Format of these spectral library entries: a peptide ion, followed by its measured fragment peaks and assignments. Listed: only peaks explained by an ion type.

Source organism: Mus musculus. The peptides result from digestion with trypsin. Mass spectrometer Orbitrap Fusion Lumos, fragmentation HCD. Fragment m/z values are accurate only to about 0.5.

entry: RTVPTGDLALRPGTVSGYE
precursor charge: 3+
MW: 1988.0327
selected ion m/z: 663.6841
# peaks
- (129.10 4) a1
- (136.04 46) imm. Y
- (148.12 19) y1
- (311.13 11) y2
- (357.25 4) b3
- (483.24 7) y9²⁺
- (591.08 25) b11²⁺
- (718.62 13) b14²⁺
- (727.41 17) b7
- (728.44 6) b7 isotope
- (767.83 10) b15²⁺
- (809.39 6) y8
- (811.66 20) b16²⁺
- (840.30 100) b17²⁺ or b8
- (908.14 19) y18-H2O²⁺
- (921.80 27) b18²⁺
END
Chance of being right: 99%

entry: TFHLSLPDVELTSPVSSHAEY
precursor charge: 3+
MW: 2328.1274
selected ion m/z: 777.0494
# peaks
- (136.12 15) imm. Y
- (182.03 16) y1
- (386.22 32) b3
- (445.34 51) y8²⁺
- (456.43 18) b8²⁺
- (499.37 25) b4
- (506.02 33) b9²⁺
- (519.24 19) y4
- (561.47 15) b10-H2O²⁺
- (568.33 24) b5-H2O
- (569.31 12) b5-H2O isotope
- (570.50 37) b10²⁺
- (586.34 27) b5
- (587.43 12) b5 isotope
- (606.36 13) y5
- (677.54 12) b12²⁺
- (681.46 53) b6-H2O
- (682.48 21) b6-H2O isotope
- (693.37 38) y6
- (694.43 15) y6 isotope
- (699.46 61) b6
- (700.43 26) b6 isotope
- (767.51 24) y14²⁺
- (792.37 14) y7
- (793.48 9) y7 isotope
- (889.48 100) y8
- (890.47 46) y8 isotope
- (911.58 43) b8
- (912.57 21) b8 isotope
- (976.51 50) y9
- (977.53 33) y9 isotope
- (1010.59 39) b9
- (1011.59 24) b9 isotope
- (1077.56 49) y10
- (1078.60 31) y10 isotope
- (1139.65 79) b10
- (1140.68 61) b10 isotope
- (1190.67 13) y11
- (1191.69 10) y11 isotope
- (1252.78 12) b11
END
Chance of being right: 99%